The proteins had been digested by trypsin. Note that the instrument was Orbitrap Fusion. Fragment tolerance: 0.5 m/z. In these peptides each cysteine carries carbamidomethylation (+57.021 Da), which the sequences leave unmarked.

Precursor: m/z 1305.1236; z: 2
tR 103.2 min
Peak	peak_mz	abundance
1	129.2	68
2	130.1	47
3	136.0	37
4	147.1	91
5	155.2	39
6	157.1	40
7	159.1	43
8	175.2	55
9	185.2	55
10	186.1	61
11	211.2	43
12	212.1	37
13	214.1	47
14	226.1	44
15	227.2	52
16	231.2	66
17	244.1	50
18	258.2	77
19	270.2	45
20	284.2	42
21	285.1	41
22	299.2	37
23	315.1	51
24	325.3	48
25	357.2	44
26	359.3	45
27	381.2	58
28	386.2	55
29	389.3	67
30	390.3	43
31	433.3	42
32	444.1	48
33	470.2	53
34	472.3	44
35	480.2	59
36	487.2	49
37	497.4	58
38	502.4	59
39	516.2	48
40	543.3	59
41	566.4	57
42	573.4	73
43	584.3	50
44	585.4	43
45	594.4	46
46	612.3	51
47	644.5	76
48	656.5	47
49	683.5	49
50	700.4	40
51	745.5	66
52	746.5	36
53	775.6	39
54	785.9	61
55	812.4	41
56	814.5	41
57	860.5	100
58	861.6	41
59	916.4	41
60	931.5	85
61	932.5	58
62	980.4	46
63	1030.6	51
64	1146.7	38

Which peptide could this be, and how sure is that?
GVGATENAEGFGTEQMVADTAALIEK
ID confidence: very high

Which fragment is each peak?
860.5 y8 | 147.1 y1 | 931.5 y9 | 644.5 y6 | 573.4 y5 | 129.2 a2 or y1-H2O | 389.3 y3 | 745.5 y7 | 186.1 a3 | 502.4 y4 | 932.5 y9 isotope | 386.2 b5 | 612.3 b7-NH3 | 1030.6 y10 | 214.1 b3 | 861.6 y8 isotope | 700.4 b8 | 157.1 b2 | 746.5 y7 isotope